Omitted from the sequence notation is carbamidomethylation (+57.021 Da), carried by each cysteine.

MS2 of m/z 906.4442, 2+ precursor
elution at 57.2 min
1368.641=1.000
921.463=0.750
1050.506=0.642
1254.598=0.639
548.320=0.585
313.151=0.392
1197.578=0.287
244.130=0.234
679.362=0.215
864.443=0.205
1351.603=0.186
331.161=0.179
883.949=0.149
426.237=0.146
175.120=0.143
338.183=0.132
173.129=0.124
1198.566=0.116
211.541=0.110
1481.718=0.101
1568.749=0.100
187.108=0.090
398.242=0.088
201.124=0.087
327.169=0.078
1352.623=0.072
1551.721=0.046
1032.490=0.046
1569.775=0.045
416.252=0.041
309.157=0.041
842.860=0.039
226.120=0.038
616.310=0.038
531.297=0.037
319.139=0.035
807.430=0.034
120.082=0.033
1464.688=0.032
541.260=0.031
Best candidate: SGVSINGFEGGQMPIYR (high)
PTMs: none; Elemental formula: C79H122N22O25S; Monoisotopic mass: 1810.8672 Da; Mass error: +3.7 ppm; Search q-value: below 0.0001; Neutral mass: 1810.874 Da
Ion assignments:
Imm-F	120.08
int SI-28	173.13
y1	175.12
int VS	187.11
int SI	201.12
b3-18	226.12
b3	244.13
b4-18	313.15
int NGF	319.14
b4	331.16
y2	338.18
b5-18	426.24
y4-17	531.30
b6-17	541.26
y4	548.32
y5	679.36
y7	864.44
y8	921.46
y9-18	1032.49
y9	1050.51
y10	1197.58
y11	1254.60
y12-17	1351.60
y12	1368.64
y13-17	1464.69
y13	1481.72
y14-17	1551.72
y14	1568.75

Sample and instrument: Organism(s): Brucella abortus. The sample: strain: 104-M; material: cells. Digestion: trypsin. Instrument = Q Exactive.